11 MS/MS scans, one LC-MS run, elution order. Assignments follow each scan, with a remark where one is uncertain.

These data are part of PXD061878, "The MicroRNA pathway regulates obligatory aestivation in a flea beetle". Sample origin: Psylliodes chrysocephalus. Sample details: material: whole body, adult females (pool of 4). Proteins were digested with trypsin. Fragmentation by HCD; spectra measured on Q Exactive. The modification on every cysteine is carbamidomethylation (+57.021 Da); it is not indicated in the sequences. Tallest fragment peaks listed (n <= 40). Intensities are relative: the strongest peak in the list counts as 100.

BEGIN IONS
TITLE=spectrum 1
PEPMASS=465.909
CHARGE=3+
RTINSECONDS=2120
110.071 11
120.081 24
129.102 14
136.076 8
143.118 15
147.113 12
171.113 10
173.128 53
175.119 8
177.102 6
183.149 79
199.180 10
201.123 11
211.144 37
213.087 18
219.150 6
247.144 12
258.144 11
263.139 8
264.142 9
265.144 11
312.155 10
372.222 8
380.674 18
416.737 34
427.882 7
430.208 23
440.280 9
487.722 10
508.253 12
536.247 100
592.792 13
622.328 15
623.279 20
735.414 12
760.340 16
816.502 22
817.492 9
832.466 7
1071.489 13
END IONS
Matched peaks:
mz,ion
175.119,y1
508.253,y4
623.279,y5
760.340,y6
380.674,y6(2+)
430.208,y7(2+)
487.722,y8(2+)
1071.489,y9
536.247,y9(2+)
592.792,y10(2+)
427.882,y11(3+)
211.144,b2
183.149,a2
213.087,int PD
312.155,int PDV
110.071,Imm-H
Potential peptides:
1. LPLPDVHDTMTR at M+1 (99%)
Chemical formula: C60H99N17O19S | Calculated monoisotopic mass: 1393.7024 Da | Matched intensity: 54% | Bond coverage: 9 of 11 | Observed mass: 1394.705 Da (M+1 peak) | Stretches of unproven order: T9-T11

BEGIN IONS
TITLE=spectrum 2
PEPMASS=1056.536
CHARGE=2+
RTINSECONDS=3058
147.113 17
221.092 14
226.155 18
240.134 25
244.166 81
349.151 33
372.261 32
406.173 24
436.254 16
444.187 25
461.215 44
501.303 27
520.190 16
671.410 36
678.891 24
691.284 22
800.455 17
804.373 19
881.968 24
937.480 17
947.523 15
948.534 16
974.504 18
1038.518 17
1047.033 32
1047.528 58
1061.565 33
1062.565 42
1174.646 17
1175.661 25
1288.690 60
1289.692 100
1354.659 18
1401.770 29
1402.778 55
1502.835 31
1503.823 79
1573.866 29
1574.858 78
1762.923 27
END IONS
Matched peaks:
mz,ion
147.113,y1
244.166,y2
372.261,y3
501.303,y4
671.410,y6
800.455,y7
947.523,y8
1061.565,y9
1174.646,y10
1288.690,y11
1401.770,y12
1502.835,y13
1573.866,y14
221.092,b2
349.151,b3
406.173,b4
226.155,y2-H2O
520.190,b5-NH3
691.284,b7-H2O
804.373,b8-H2O
1047.033,prec-NH3(2+)
948.534,y8 isotope
1047.528,prec-NH3(2+) isotope
1062.565,y9 isotope
1289.692,y11 isotope
1402.778,y12 isotope
1574.858,y14 isotope
Potential peptides:
1. YGQGMATINLNFEGIEKPK at M+2 (85%)
2. YGQGMATIN[Deamidated]LNFEGIEKPK at M+1 (15%)
A deamidated peptide is hard to tell from a heavier isotope of the unmodified one.
Chemical formula: C94H148N24O29S | Calculated monoisotopic mass: 2109.0565 Da | Matched intensity: 73% | Bond coverage: 16 of 18 | Observed mass: 2111.057 Da (M+2 peak) | Stretches of unproven order: Y1-G2, G14-I15

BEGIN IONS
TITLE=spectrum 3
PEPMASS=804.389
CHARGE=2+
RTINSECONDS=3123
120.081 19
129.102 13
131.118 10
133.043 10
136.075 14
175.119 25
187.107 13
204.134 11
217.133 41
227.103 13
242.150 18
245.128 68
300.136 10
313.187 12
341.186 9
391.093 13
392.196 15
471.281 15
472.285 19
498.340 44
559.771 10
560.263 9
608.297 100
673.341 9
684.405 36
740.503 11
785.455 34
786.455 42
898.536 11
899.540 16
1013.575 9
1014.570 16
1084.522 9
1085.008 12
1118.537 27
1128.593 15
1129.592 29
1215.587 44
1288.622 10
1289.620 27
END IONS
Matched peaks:
mz,ion
175.119,y1
498.340,y4
684.405,y6
785.455,y7
898.536,y8
1128.593,y10
1288.622,y11
187.107,b2
300.136,b3-H2O
391.093,int CDD
133.043,Imm-C(cam)
786.455,y7 isotope
899.540,y8 isotope
1129.592,y10 isotope
1289.620,y11 isotope
Potential peptides:
1. VSMCDDLTGEPLIR at M+2 (99%)
Chemical formula: C66H112N18O24S2 | Calculated monoisotopic mass: 1604.7538 Da | Matched intensity: 39% | Bond coverage: 8 of 13 | Observed mass: 1606.763 Da (M+2 peak) | Stretches of unproven order: V1-S2, G9-E10, P11-I13

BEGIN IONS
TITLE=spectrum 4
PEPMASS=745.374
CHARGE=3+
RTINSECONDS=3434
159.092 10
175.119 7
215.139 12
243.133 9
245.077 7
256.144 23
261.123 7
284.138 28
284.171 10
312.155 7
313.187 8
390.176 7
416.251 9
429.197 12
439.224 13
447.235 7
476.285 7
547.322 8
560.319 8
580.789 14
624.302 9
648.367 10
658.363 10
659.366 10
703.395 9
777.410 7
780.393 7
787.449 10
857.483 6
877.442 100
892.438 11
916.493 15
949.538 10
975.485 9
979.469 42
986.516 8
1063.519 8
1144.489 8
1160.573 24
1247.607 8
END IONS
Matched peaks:
mz,ion
284.171,y2
447.235,y3
560.319,y4
787.449,y6
916.493,y7
780.393,y13(2+)
261.123,b2
975.485,b9
Potential peptides:
1. YPIVNSSVDENVENILYHK at M+1 (55%)
2. YPIVN[Deamidated]SSVDENVENILYHK (30%)
A deamidated peptide is hard to tell from a heavier isotope of the unmodified one.
Observed mass: 2233.100 Da (M+1 peak)

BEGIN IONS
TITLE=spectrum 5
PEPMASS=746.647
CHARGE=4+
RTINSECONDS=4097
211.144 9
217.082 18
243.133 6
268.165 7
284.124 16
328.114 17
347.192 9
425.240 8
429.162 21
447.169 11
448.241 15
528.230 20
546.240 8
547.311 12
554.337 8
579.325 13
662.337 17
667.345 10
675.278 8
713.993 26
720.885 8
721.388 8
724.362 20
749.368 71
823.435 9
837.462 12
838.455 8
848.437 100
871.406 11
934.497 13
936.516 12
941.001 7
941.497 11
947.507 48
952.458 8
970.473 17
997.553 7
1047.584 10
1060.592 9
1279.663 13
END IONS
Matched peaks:
mz,ion
347.192,y3
448.241,y4
547.311,y5
662.337,y6
749.368,y7
848.437,y8
947.507,y9
1060.592,y10
579.325,y11(2+)
720.885,y14(2+)
941.001,y19(2+)
997.553,y20(2+)
217.082,b2
447.169,b4
546.240,b5
675.278,b6
328.114,b3-H2O
429.162,b4-H2O
528.230,b5-H2O
871.406,b8-H2O
970.473,b9-H2O
211.144,int PL
243.133,int EL
268.165,int GPL
284.124,int PEG
721.388,y14(2+) isotope
941.497,y19(2+) isotope
Potential peptides:
1. DTETVELTVLGKPSAPEGPLVVSDVTAEK at M+2 (99%)
Chemical formula: C130H217N31O48 | Calculated monoisotopic mass: 2980.5492 Da | Matched intensity: 76% | Bond coverage: 16 of 28 | Observed mass: 2982.559 Da (M+2 peak) | Stretches of unproven order: D1-T2, E3-T4, L7-V9, G11-A15, P16-G18, A27-K29

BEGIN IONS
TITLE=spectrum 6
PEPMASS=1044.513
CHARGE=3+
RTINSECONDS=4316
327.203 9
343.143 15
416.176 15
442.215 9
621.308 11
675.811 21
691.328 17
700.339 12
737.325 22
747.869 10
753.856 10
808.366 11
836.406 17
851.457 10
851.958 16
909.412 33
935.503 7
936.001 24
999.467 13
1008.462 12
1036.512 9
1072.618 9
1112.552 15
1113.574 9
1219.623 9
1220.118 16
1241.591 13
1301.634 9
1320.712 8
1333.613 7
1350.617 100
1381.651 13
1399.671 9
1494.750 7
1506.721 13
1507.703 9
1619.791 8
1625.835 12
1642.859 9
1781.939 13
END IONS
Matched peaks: no ion series assigned
Potential peptides: unassigned
Observed mass: 3130.517 Da

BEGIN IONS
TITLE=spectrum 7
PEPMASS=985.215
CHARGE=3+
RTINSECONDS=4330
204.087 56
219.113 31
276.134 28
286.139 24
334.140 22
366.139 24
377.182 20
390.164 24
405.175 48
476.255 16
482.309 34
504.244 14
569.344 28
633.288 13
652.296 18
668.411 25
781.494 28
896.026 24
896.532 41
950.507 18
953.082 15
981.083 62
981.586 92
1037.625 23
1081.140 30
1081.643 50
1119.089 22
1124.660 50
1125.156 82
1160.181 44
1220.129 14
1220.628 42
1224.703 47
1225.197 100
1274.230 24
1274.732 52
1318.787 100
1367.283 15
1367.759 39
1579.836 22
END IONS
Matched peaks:
mz,ion
482.309,y4
569.344,y5
668.411,y6
781.494,y7
1318.787,y12
896.026,y17(2+)
981.083,y19(2+)
1037.625,y20(2+)
1081.140,y21(2+)
1124.660,y22(2+)
1160.181,y23(2+)
1224.703,y24(2+)
1274.230,y25(2+)
219.113,b2
276.134,b3
405.175,b4
504.244,b5
633.288,b6
377.182,a4
476.255,a5
286.139,int GEV
334.140,int FGE
896.532,y17(2+) isotope
981.586,y19(2+) isotope
1081.643,y21(2+) isotope
1125.156,y22(2+) isotope
1225.197,y24(2+) isotope
1274.732,y25(2+) isotope
Potential peptides:
1. AFGEVEASSIGISGSLKPNLNVIVSPPIR at M+2 (99%)
Chemical formula: C132H219N35O41 | Calculated monoisotopic mass: 2950.6128 Da | Matched intensity: 79% | Bond coverage: 15 of 28 | Observed mass: 2952.623 Da (M+2 peak) | Stretches of unproven order: A1-F2, G11-I12, S13-K17, P18-V22, P26-R29

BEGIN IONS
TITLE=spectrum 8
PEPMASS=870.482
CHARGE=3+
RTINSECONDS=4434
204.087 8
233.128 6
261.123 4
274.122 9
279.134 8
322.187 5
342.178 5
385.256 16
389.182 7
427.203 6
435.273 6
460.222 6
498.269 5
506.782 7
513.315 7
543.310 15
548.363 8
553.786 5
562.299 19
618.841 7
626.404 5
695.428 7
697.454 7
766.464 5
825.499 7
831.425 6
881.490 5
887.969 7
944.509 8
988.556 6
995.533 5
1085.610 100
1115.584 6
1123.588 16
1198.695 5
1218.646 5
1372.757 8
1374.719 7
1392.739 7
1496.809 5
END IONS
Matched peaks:
mz,ion
385.256,y3
513.315,y4
626.404,y5
825.499,y7
988.556,y8
1085.610,y9
543.310,y9(2+)
1198.695,y10
1372.757,y12
322.187,b3
435.273,b4
695.428,b6
766.464,b7
881.490,b8
995.533,b9
498.269,b9(2+)
1123.588,b10
562.299,b10(2+)
618.841,b11(2+)
553.786,b10-NH3(2+)
1392.739,b13-H2O
233.128,int PY-CO
261.123,int PY
389.182,int PYQ
460.222,int PYQA
Potential peptides:
1. LAHLIFADNQLSSIPYQALQPLR at M+1 (99%)
Chemical formula: C120H190N32O33 | Calculated monoisotopic mass: 2607.4173 Da | Matched intensity: 73% | Bond coverage: 15 of 22 | Observed mass: 2608.424 Da (M+1 peak) | Stretches of unproven order: L1-H3, I5-F6, Q17-A18, P21-R23

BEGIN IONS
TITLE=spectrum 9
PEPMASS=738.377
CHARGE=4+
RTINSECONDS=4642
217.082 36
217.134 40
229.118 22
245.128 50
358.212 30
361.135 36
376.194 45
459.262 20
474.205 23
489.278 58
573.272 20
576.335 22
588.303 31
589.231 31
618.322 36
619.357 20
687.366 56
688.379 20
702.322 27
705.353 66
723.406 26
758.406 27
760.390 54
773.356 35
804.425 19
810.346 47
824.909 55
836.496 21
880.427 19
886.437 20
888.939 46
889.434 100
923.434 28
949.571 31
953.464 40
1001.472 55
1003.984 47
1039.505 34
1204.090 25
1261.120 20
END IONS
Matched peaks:
mz,ion
376.194,y3
489.278,y4
618.322,y5
705.353,y6
804.425,y7
760.390,y12(2+)
824.909,y13(2+)
888.939,y14(2+)
953.464,y15(2+)
1003.984,y16(2+)
1039.505,y17(2+)
1204.090,y20(2+)
880.427,y14-NH3(2+)
358.212,int LPF
459.262,int PFLT
588.303,int PFLTE
889.434,y14(2+) isotope
Potential peptides:
1. ALPFLTEVATQ[Deamidated]QEFRPWEVSELSNR at M+2 (50%)
2. ALPFLTEVATQQ[Deamidated]EFRPWEVSELSNR at M+2 (35%)
Observed mass: 2949.479 Da (M+2 peak)

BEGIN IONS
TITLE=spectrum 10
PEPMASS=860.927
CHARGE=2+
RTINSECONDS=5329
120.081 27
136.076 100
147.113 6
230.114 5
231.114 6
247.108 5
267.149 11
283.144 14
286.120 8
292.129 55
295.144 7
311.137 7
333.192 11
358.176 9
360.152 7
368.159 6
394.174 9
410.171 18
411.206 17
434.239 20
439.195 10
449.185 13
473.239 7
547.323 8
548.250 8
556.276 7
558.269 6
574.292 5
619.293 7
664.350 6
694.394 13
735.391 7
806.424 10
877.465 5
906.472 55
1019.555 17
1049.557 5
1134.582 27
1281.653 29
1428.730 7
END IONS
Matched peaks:
mz,ion
147.113,y1
333.192,y2
434.239,y3
547.323,y4
694.394,y5
906.472,y7
1019.555,y8
1134.582,y9
1281.653,y10
1428.730,y11
292.129,b3
439.195,b4
267.149,int FF-CO
283.144,int YF-CO
295.144,int FF
311.137,int YF
360.152,int PDF
368.159,int GYF
410.171,int FFD
473.239,int FDLP
120.081,Imm-F
136.076,Imm-Y
Potential peptides:
1. AGYFFDLPDFLTWK at M+1 (99%)
Chemical formula: C87H114N16O21 | Calculated monoisotopic mass: 1718.8344 Da | Matched intensity: 77% | Bond coverage: 10 of 13 | Observed mass: 1719.839 Da (M+1 peak) | Stretches of unproven order: A1-Y3, P8-D9

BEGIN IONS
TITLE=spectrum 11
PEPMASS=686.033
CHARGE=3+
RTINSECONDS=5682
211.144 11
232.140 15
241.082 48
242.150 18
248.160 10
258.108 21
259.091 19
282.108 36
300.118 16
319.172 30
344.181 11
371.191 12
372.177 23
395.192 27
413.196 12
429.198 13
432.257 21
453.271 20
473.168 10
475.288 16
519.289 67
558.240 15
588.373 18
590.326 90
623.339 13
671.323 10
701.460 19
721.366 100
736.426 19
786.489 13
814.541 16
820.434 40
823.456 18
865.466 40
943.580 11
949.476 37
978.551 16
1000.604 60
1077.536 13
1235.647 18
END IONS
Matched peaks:
mz,ion
232.140,y2
319.172,y3
432.257,y4
519.289,y5
590.326,y6
721.366,y7
820.434,y8
949.476,y9
1077.536,y10
300.118,b3
623.339,b6
736.426,b7
865.466,b8
978.551,b9
1235.647,b11
282.108,b3-H2O
395.192,b4-H2O
211.144,int LP
242.150,int LQ
258.108,int QE
371.191,int ELQ
453.271,int PLLE
Potential peptides:
1. DPSLPLLELQEVMASISGR at M+1 (99%)
Chemical formula: C89H151N23O30S | Calculated monoisotopic mass: 2054.0718 Da | Matched intensity: 66% | Bond coverage: 13 of 18 | Observed mass: 2055.077 Da (M+1 peak) | Stretches of unproven order: D1-S3, L4-L6, G18-R19